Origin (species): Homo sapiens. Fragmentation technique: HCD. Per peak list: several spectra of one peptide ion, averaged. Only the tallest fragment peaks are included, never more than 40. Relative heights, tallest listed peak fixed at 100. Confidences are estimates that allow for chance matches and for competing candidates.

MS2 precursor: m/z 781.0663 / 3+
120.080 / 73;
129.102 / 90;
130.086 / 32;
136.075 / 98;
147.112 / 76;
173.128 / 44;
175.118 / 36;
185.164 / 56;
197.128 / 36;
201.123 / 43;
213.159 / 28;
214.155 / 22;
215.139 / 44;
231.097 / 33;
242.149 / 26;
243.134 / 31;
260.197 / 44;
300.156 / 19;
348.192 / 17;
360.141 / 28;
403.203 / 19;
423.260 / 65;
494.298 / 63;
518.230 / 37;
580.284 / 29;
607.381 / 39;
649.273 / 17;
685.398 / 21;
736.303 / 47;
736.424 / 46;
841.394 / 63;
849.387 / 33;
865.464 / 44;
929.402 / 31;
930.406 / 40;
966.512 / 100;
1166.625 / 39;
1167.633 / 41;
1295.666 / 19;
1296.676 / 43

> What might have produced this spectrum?
TKADLEM[Oxidation]QIESLTEELAYLK
Est. probability: 99%

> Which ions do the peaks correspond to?
y1-H2O = 129.102, y1-NH3 = 130.086, imm(Y) = 136.075, y1 = 147.112, int(SL-CO) = 173.128, int(LT-H2O) = 197.128, int(SL) = 201.123, int(QI-CO) = 214.155, int(LT) = 215.139, int(TE) = 231.097, int(QI) = 242.149, int(LE) = 243.134, y2 = 260.197, int(ADL) = 300.156, int(LAY) = 348.192, int(TEE) = 360.141, y3 = 423.260, y4 = 494.298, int(LEM[Oxidation]Q) = 518.230, y5 = 607.381, y6 = 736.424, y7 = 865.464, y8 = 966.512, y10 = 1166.625, y10 isotope = 1167.633, y11 = 1295.666

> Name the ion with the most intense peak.
The ion y8 gives the peak at m/z 966.512; it corresponds to the last 8 residues (TEELAYLK), charge 1+.

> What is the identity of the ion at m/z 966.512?
m/z 966.512, ion y8, the last 8 residues (TEELAYLK), charge 1+.